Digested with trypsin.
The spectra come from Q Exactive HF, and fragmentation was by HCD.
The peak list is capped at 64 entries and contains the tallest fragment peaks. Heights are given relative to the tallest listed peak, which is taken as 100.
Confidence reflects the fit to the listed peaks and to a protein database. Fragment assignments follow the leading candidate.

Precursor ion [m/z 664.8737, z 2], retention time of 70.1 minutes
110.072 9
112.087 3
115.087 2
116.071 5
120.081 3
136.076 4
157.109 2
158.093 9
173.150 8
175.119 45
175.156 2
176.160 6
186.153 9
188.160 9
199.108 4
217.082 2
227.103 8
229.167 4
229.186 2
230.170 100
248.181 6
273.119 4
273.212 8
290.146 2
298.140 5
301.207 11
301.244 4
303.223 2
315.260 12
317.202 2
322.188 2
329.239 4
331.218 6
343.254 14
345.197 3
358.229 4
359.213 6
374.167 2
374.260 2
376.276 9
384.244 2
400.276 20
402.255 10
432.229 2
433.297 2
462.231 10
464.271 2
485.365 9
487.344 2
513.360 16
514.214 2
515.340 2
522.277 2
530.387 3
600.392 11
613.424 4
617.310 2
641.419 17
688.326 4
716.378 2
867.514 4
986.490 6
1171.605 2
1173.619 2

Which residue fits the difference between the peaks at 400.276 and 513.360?
Spacing 113.084 -> leucine or isoleucine (L/I), residue mass 113.084.

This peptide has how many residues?
10 residues in total.

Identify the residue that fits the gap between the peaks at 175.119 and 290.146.
Observed 115.027, residue mass 115.027, matched to aspartate (D).

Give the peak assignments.
175.119 y1, 290.146 y2, 462.231 y4, 688.326 y6, 986.490 y9, 343.254 b1, 400.276 b2, 513.360 b3, 641.419 b4, 867.514 b6, 157.109 y1-H2O, 158.093 y1-NH3, 273.119 y2-NH3, 374.167 y3-NH3, 315.260 a1, 485.365 a3, 613.424 a4, 298.140 internal PEA, 514.214 internal PEATD, 112.087 imm R-NH3, 230.170 whole tag

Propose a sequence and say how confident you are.
[TMT6plex]-LGIQPEATDR, confident

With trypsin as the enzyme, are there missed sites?
None present.

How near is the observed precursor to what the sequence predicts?
With a calculated m/z of 664.8722, the error comes to +2.2 ppm.

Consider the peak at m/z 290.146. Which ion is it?
The ion observed at m/z 290.146 is y2. It represents the last 2 residues (DR), charge 1+.